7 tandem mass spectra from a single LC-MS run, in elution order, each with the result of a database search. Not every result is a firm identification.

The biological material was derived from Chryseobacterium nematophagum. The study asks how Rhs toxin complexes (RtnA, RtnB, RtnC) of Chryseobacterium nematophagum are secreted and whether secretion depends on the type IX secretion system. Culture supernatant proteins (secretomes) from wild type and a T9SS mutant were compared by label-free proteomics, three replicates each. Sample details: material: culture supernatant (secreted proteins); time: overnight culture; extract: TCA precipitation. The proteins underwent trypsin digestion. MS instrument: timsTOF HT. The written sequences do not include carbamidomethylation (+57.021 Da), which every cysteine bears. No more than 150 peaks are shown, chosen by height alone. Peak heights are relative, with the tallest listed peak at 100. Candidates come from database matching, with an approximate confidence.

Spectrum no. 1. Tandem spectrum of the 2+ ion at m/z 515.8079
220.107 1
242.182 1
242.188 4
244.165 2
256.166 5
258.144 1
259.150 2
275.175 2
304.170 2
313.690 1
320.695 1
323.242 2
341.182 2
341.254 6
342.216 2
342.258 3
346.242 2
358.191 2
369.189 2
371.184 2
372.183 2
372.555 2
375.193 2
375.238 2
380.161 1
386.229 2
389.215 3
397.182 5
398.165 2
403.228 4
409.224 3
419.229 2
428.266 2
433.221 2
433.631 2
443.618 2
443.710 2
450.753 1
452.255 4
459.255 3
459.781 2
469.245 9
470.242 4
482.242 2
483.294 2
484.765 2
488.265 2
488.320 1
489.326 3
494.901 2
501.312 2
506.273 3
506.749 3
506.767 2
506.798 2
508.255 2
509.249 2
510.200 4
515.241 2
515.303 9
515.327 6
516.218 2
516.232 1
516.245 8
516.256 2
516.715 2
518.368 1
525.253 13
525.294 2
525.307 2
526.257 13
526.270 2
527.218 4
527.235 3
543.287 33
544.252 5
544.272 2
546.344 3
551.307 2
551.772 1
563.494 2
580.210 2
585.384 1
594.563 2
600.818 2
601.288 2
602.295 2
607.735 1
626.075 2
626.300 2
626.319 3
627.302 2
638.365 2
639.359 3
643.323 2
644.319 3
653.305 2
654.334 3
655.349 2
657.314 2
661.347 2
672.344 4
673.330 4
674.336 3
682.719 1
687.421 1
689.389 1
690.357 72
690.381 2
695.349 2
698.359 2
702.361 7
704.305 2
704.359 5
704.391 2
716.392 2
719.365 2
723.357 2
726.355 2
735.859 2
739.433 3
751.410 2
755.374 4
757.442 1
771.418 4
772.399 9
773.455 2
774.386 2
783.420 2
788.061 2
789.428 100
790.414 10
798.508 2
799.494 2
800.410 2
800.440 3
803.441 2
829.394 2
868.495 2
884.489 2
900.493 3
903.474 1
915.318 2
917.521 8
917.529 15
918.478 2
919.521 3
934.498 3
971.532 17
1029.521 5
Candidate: LKVFGPNQK - 99%
Intensity explained: 45%
Protein match: Phosphoribosylamine--glycine ligase (purD, A0A3M7LCL0)
Taxon: Chryseobacterium nematophagum
Fragment annotation:
- b2, 242.19
- y2-NH3, 258.14
- y2, 275.18
- b3-H2O, 323.24
- b3, 341.25
- b3 isotope, 342.26
- internal KVF, 375.24
- y3, 389.22
- internal GPNQ, 397.18
- y8-NH3++, 450.75
- y8++, 459.26
- y4-NH3, 469.25
- b4, 488.32
- p-H2O++, 506.80
- y5-NH3, 526.27
- y5, 543.29
- y6-NH3, 673.33
- y6-NH3 isotope, 674.34
- y6, 690.36
- y7-NH3, 772.40
- y7, 789.43
- b8, 884.49
- y8-NH3, 900.49
- y8, 917.52

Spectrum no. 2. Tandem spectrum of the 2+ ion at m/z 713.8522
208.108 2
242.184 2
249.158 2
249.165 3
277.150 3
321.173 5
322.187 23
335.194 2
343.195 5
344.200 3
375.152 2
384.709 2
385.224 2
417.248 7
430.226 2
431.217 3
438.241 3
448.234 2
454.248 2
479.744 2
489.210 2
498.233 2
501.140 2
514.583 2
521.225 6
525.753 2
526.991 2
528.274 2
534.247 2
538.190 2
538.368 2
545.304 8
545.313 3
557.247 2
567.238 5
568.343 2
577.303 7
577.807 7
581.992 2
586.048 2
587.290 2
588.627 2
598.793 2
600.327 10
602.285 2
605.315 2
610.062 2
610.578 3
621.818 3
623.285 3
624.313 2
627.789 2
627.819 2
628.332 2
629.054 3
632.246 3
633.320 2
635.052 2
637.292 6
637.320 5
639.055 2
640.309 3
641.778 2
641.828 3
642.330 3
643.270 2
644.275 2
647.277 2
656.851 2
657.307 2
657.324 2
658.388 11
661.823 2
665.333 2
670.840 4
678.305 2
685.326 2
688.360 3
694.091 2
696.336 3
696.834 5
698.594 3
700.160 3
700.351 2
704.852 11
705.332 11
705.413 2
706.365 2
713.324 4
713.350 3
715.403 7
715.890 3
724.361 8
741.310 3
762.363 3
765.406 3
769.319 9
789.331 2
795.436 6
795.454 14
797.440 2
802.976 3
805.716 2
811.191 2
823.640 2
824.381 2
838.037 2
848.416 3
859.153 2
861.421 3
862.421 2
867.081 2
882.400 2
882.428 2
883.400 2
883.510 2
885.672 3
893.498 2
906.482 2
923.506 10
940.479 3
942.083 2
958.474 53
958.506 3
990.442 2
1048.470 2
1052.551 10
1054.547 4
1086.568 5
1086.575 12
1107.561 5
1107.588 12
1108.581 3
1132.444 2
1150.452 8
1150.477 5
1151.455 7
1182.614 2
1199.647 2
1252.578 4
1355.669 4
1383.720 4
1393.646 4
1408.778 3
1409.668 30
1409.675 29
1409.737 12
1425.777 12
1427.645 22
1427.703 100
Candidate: SGETEQHLQLER - 99%
Intensity explained: 17%
Fragment annotation:
- b4, 375.15
- y3, 417.25
- y4-NH3, 528.27
- y4, 545.30
- y9++, 577.30
- y9++ isotope, 577.81
- b6, 632.25
- y10-NH3++, 633.32
- y10++, 641.83
- y10++ isotope, 642.33
- y5, 658.39
- y11-NH3++, 661.82
- p-H2O++, 704.85
- p-NH3++, 705.33
- b7, 769.32
- y6, 795.45
- b8, 882.40
- y7-NH3, 906.48
- y7, 923.51
- y8, 1052.55
- b11, 1252.58

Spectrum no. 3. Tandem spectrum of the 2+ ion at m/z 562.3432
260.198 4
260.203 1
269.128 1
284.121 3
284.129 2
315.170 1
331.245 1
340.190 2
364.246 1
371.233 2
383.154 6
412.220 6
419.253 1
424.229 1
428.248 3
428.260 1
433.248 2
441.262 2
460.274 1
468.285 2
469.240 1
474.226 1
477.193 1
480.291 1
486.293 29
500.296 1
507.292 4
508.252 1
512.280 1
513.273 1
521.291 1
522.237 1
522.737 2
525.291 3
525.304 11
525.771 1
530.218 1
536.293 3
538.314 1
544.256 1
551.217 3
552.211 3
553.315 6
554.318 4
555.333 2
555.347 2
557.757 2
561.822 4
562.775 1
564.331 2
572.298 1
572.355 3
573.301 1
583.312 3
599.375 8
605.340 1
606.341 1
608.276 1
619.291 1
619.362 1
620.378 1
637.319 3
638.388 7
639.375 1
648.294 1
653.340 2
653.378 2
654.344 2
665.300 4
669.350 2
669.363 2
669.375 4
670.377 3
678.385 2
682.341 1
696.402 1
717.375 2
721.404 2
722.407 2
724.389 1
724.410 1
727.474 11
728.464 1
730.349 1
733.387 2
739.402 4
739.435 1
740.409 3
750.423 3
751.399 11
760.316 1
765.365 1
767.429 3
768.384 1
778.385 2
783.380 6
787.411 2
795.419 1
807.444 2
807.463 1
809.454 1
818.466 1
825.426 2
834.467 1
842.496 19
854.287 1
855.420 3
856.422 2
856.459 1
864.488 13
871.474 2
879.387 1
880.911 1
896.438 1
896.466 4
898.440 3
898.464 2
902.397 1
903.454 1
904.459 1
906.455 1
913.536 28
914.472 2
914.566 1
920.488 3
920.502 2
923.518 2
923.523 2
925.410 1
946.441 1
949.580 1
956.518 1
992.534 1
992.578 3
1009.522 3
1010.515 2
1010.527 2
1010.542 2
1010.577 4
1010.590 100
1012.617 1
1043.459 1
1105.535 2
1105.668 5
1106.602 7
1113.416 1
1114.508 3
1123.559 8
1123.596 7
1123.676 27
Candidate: IPADKIPELK - 99%
Intensity explained: 50%
Fragment annotation:
- y2, 260.20
- internal IPE, 340.19
- y3-H2O, 371.23
- internal PADK, 412.22
- b8-NH3++, 424.23
- y4-H2O, 468.29
- y4, 486.29
- b5-H2O, 507.29
- b5, 525.30
- y5, 599.38
- b6-H2O, 620.38
- b6, 638.39
- y6, 727.47
- y7, 842.50
- b8, 864.49
- y8, 913.54
- y9-H2O, 992.58
- y9, 1010.59
- p, 1123.68

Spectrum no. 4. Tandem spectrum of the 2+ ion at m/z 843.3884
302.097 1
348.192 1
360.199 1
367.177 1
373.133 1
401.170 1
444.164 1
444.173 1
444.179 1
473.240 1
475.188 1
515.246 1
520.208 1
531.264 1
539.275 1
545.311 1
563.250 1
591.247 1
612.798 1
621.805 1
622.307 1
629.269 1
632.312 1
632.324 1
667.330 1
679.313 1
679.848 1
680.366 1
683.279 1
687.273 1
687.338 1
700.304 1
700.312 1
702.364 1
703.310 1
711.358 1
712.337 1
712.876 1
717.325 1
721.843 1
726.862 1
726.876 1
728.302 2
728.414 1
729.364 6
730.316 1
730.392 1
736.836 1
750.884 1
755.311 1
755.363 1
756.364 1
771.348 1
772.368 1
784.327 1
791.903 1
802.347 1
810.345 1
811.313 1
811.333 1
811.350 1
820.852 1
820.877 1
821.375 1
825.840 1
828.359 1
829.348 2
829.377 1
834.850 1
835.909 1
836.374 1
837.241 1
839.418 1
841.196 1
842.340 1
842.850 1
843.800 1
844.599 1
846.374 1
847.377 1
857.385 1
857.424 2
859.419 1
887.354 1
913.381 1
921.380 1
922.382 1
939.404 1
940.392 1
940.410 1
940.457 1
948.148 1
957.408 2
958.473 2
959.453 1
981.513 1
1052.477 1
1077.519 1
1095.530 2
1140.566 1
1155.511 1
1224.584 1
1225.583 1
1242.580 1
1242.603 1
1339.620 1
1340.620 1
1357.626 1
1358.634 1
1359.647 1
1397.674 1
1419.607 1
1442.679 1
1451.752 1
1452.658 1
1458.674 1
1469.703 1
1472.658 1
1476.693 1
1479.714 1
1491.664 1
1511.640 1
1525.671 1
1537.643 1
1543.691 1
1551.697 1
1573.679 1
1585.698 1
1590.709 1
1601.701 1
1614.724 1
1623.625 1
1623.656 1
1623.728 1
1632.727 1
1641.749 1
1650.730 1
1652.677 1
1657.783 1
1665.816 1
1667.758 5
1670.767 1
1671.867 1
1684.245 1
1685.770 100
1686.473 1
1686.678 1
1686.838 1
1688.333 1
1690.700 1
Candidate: AAADDFHTQPTGNAGGR - 90%
Intensity explained: 86%
Protein match: Superoxide dismutase family protein (D1631_03185, A0A3M7TDQ3)
Taxon: Chryseobacterium nematophagum
Fragment annotation:
- y4, 360.20
- b5, 444.17
- y6, 531.26
- a6, 563.25
- b6, 591.25
- y12-H2O++, 612.80
- y12++, 621.81
- y12++ isotope, 622.31
- y7, 632.31
- y13++, 679.31
- a7, 700.30
- y8-H2O, 711.36
- y8-NH3, 712.34
- b7, 728.30
- y8, 729.36
- y14++, 736.84
- b8-H2O, 811.33
- b8, 829.35
- y9-H2O, 839.42
- y9, 857.42
- b9-H2O, 939.40
- b9-H2O isotope, 940.41
- y10-H2O, 940.46
- b9, 957.41
- y10, 958.47
- y11-H2O, 1077.52
- y11, 1095.53
- b11, 1155.51
- y12-H2O, 1224.58
- y12-H2O isotope, 1225.58
- y12, 1242.60
- y13-H2O, 1339.62
- y13-H2O isotope, 1340.62
- y13, 1357.63
- y13 isotope, 1358.63
- y13 2nd isotope, 1359.65
- y14, 1472.66
- y15-H2O, 1525.67
- y15, 1543.69
- y16, 1614.72
- p, 1685.77

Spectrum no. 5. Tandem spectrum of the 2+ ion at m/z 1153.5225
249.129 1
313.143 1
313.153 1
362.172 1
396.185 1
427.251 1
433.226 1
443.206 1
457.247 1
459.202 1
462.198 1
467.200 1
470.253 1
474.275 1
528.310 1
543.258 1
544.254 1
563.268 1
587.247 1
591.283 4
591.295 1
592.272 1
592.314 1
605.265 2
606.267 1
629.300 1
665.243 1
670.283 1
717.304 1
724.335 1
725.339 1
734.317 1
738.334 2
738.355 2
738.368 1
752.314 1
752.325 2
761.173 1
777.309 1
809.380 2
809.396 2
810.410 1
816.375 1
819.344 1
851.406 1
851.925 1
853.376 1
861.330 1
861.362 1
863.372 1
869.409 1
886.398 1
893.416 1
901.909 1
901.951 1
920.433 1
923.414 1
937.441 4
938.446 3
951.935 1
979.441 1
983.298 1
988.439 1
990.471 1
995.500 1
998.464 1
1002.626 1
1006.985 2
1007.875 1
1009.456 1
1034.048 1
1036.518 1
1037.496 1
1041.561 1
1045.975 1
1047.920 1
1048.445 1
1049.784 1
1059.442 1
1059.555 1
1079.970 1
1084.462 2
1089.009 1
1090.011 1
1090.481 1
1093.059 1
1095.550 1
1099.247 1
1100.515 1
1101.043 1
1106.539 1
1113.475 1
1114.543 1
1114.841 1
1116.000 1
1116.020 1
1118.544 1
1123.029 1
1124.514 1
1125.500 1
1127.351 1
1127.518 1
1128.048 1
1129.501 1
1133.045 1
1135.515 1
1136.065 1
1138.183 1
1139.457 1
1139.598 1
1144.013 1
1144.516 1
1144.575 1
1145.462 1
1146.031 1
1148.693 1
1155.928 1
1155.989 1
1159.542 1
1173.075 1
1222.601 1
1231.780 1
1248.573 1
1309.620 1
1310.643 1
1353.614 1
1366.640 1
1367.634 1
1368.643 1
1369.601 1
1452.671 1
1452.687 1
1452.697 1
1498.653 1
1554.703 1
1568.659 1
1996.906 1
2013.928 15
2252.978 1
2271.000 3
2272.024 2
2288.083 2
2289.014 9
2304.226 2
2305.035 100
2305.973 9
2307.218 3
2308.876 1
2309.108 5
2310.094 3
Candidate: EYPNTFTSGSAN(deam)VQAFNNSTR - 50% or EYPNTFTSGSANVQAFNNSTR with an M+1 precursor - 25% or EYPNTFTSGSANVQ(deam)AFNNSTR - 10%
Fragment annotation for the leading candidate:
- a3, 362.17
- b5-H2O, 587.25
- y5, 591.28
- b5, 605.27
- b5 isotope, 606.27
- a6, 724.34
- b6-H2O, 734.32
- y6, 738.36
- b6, 752.33
- y7, 809.40
- y16++, 851.41
- b7, 853.38
- y17-NH3++, 893.42
- y17++, 901.91
- y8-NH3, 920.43
- y8, 937.44
- y8 isotope, 938.45
- y19-H2O++, 998.46
- y9, 1036.52
- b10, 1084.46
- y20++, 1089.01
- p-H2O++, 1144.52
- y11, 1222.60
- y12, 1309.62
- y13, 1366.64
- y13 isotope, 1367.63
- b13, 1369.60
- y15, 1554.70
- b15, 1568.66
- y19-NH3, 1996.91
- y19, 2013.93

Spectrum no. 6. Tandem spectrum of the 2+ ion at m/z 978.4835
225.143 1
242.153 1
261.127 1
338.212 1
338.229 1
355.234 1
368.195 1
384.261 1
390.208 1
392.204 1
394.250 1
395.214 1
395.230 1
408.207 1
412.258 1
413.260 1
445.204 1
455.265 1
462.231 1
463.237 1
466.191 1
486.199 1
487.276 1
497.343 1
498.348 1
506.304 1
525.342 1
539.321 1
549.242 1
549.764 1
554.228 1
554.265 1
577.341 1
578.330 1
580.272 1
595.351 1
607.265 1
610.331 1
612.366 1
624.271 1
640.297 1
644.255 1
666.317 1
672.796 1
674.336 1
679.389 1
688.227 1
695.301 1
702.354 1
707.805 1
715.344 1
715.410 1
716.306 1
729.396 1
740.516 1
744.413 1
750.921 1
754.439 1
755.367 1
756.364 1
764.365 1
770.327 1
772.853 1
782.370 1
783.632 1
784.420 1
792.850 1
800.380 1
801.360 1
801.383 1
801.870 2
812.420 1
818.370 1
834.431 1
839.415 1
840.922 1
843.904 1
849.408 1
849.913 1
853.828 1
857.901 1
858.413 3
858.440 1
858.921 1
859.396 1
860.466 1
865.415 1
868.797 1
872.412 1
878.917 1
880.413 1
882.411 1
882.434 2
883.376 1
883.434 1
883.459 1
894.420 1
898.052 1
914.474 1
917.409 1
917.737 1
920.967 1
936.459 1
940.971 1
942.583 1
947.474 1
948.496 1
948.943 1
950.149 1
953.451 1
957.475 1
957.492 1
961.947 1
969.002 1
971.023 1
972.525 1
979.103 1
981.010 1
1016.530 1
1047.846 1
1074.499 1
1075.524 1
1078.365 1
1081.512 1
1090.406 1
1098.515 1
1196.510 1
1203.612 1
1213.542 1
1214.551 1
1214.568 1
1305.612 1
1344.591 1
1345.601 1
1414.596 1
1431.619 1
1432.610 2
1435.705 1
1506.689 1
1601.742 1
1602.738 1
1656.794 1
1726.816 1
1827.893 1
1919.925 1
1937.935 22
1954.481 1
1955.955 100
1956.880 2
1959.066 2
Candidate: QIIGLSMDTDKNSYTNR - 90%
Intensity explained: 13%
Protein match: TlpA family protein disulfide reductase (D1632_04710, A0A3M7LEG8)
Taxon: Chryseobacterium nematophagum
Fragment annotation:
- b2, 242.15
- b3-NH3, 338.21
- b3, 355.23
- a4, 384.26
- y3, 390.21
- b4-H2O, 394.25
- b4-NH3, 395.23
- b4, 412.26
- a5, 497.34
- a5 isotope, 498.35
- b5, 525.34
- y9++, 549.76
- b6-NH3, 595.35
- y10++, 607.27
- b6, 612.37
- y5, 640.30
- y11++, 672.80
- b13++, 702.35
- y12-NH3++, 707.81
- y12++, 716.31
- y13++, 772.85
- y14-NH3++, 792.85
- y14++, 801.36
- y15++, 857.90
- b8, 858.44
- y7-NH3, 865.42
- b16-H2O++, 882.41
- y7, 882.43
- y7 isotope, 883.43
- b10, 1074.50
- y9, 1098.52
- y10-NH3, 1196.51
- y10, 1213.54
- y10 isotope, 1214.55
- y11, 1344.59
- y11 isotope, 1345.60
- y12-NH3, 1414.60
- y12, 1431.62
- y12 isotope, 1432.61
- y14, 1601.74
- y16, 1827.89

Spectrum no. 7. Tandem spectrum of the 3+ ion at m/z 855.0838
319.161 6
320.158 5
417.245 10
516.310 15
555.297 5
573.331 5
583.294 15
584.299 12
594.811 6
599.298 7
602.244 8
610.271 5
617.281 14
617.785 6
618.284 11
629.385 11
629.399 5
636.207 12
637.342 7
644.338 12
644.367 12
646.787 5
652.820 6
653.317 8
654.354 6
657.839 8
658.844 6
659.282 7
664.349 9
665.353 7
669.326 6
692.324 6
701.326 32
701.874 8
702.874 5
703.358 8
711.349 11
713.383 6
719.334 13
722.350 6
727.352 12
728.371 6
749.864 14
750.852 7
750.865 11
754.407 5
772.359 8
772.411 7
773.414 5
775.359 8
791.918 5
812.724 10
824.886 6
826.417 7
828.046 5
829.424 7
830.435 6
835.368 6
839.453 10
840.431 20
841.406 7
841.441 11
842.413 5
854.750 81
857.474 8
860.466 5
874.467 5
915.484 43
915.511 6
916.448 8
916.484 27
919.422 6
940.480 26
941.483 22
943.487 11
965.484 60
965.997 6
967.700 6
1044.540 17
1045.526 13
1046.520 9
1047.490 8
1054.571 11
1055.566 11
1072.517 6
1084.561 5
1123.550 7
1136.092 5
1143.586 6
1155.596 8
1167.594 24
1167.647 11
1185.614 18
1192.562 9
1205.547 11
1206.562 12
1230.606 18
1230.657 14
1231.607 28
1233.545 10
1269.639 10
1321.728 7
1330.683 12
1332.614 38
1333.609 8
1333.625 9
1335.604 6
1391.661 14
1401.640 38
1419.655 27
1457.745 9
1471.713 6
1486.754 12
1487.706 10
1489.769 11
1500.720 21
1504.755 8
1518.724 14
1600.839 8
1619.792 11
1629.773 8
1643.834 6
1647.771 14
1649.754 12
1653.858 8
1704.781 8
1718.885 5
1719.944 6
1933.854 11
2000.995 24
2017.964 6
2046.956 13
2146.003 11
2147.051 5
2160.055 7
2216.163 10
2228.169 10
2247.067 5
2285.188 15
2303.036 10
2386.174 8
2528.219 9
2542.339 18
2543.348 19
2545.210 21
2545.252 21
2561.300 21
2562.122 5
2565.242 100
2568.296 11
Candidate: unknown